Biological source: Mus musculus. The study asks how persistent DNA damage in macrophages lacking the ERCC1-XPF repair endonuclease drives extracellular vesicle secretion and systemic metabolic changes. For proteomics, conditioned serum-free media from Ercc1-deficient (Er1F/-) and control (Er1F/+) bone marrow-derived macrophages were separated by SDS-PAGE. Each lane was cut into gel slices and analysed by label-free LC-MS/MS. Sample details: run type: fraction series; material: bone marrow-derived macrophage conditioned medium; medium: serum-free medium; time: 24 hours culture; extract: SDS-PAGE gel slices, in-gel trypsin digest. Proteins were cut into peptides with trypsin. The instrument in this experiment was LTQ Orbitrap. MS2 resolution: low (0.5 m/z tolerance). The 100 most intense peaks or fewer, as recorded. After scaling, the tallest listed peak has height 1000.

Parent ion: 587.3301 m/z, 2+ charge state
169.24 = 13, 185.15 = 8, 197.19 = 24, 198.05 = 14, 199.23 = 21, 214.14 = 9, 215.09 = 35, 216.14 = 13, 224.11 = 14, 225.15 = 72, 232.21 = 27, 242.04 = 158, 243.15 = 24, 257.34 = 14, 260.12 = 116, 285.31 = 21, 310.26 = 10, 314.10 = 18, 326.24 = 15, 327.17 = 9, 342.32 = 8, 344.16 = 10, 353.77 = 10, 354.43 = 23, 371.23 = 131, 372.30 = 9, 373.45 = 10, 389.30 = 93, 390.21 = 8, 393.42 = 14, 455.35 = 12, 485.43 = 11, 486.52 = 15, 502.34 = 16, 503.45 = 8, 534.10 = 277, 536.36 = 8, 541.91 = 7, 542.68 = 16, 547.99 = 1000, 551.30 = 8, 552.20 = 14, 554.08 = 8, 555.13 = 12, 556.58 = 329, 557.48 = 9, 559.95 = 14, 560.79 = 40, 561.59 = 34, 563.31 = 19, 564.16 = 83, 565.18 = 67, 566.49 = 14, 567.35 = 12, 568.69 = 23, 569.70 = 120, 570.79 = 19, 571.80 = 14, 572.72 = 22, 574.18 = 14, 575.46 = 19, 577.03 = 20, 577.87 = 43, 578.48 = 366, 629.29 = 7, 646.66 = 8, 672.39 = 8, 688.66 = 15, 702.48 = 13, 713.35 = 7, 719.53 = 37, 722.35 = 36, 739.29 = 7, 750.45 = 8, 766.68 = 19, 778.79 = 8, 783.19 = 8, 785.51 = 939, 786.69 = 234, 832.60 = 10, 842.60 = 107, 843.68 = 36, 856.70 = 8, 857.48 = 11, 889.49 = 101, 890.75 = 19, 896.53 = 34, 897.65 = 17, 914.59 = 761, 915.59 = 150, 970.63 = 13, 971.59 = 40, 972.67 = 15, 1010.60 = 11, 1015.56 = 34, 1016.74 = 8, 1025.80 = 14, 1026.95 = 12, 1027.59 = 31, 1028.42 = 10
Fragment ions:
a2: 232.21
b2-H2O or y2-H2O: 242.04
b2 or y2: 260.12
b3-H2O: 371.23
b3-H2O 13C: 372.30
b3: 389.30
b3 13C: 390.21
precursor-H2O++: 578.48
y7: 785.51
y7 13C: 786.69
y8: 914.59
y8 13C: 915.59
y9: 1015.56
y9 13C: 1016.74
b9: 1027.59
b9 13C: 1028.42
Possible identities:
* [Carbamidomethyl]-TTEPVSELLK | 0.55
* TTE[Carbamidomethyl]PVSELLK | 0.05
Observed mass: 1172.646 Da